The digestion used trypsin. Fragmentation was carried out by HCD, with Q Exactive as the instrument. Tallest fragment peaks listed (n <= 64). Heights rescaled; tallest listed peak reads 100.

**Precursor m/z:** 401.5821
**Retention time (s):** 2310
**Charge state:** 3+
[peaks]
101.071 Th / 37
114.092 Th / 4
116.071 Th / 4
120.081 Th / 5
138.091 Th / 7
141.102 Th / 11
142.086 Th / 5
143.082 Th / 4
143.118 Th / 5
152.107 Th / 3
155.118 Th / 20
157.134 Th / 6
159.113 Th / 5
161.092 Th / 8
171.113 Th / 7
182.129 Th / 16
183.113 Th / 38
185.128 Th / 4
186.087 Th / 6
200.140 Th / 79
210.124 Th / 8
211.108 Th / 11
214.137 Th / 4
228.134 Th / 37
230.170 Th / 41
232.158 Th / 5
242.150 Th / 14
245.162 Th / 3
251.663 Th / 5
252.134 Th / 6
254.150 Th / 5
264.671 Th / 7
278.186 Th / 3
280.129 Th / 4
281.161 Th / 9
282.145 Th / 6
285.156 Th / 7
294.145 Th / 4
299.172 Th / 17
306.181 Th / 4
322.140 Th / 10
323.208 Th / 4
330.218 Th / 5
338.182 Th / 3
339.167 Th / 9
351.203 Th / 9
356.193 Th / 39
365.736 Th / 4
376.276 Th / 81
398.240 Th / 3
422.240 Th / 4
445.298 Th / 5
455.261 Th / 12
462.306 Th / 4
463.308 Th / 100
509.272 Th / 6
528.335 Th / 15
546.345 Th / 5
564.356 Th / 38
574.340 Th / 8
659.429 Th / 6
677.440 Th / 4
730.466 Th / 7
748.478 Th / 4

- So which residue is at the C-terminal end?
  K, lysine.

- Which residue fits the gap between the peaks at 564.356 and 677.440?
  The gap comes to 113.084. The residue that fits is leucine or isoleucine (L/I), residue mass 113.084.

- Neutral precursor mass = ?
  Applying (m/z − 1.00728) × 3 yields 1201.724 Da.

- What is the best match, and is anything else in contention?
  1) NLQVALTSK(+229.16) (prob. 0.99)

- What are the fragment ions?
  376.28 [y1], 463.31 [y2], 232.16 [y2^2], 564.36 [y3], 677.44 [y4], 748.48 [y5], 228.13 [b2], 356.19 [b3], 455.26 [b4], 445.30 [y2-18], 546.35 [y3-18], 659.43 [y4-18], 330.22 [y4-18^2], 730.47 [y5-18], 365.74 [y5-18^2], 210.12 [b2-18], 211.11 [b2-17], 338.18 [b3-18], 339.17 [b3-17], 509.27 [b5-17], 200.14 [a2], 143.12 [internal-VA-28], 157.13 [internal-AL-28], 171.11 [internal-VA], 185.13 [internal-AL], 242.15 [internal-LQ], 299.17 [internal-QVA], 101.07 [imm(Q)], 230.17 [whole tag]

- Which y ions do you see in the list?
  y1, y2, y3, y4 and y5.